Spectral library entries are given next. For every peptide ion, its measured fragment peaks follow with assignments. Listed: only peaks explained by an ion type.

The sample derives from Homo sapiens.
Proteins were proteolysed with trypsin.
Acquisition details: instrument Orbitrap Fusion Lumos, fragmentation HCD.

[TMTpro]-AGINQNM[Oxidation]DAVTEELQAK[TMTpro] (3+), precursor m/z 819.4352
201.123=40 = internal VT
203.102=118 = internal TE-CO
231.097=167 = internal TE
259.092=68 = internal EE
262.085=44 = internal NM[Oxidation]
263.070=96 = internal M[Oxidation]D
305.214=125 = tag ion
334.106=54 = internal M[Oxidation]DA
342.129=51 = internal TEE-H2O
360.140=246 = internal TEE
376.251=213 = b1
377.112=148 = internal NM[Oxidation]D
433.273=184 = b2
448.150=42 = internal NM[Oxidation]DA
451.320=982 = y1
473.224=55 = internal TEEL
505.171=48 = internal QNM[Oxidation]D
518.362=107 = a3
522.357=1000 = y2
546.357=625 = b3
632.405=87 = y3-H2O
633.390=205 = y3-NH3
650.416=644 = y3
660.400=404 = b4
763.500=326 = y4
788.459=439 = b5
885.476=48 = b6-NH3
892.542=187 = y5
902.503=300 = b6
985.542=39 = b7-CH4SO
1021.585=135 = y6
1049.537=126 = b7
1100.565=87 = b8-CH4SO
1122.634=282 = y7
1164.564=190 = b8
1171.604=107 = b9-CH4SO
1221.704=64 = y8
1235.603=247 = b9
1270.672=104 = b10-CH4SO
1317.647=42 = b10-NH3
1334.671=233 = b10
Confidence: 0.99

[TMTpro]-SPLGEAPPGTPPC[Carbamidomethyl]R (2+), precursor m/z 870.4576
175.119=84 = y1
305.214=117 = tag ion
353.182=49 = internal PPGT
364.251=169 = a1
392.247=1000 = b1
415.176=26 = y3-NH3
432.202=38 = y3
441.218=18 = y8++
441.720=18 = y8++ isotope
468.245=30 = internal PLGEA
512.228=211 = y4-NH3
529.255=358 = y4
574.390=81 = a3
602.384=146 = b3
630.303=47 = y5
659.406=64 = b4
687.324=35 = y6
760.454=47 = a5
767.348=19 = y7-NH3
784.377=79 = y7
788.448=279 = b5
831.490=38 = a6
859.485=386 = b6
863.423=26 = y8-H2O
864.407=97 = y8-NH3
881.430=444 = y8
952.467=282 = y9
956.539=17 = b7
1081.510=46 = y10
1110.607=17 = b9
1111.612=20 = b9 isotope
1138.531=132 = y11
1211.660=67 = b10
1251.617=22 = y12
1348.669=227 = y13
Confidence: 0.99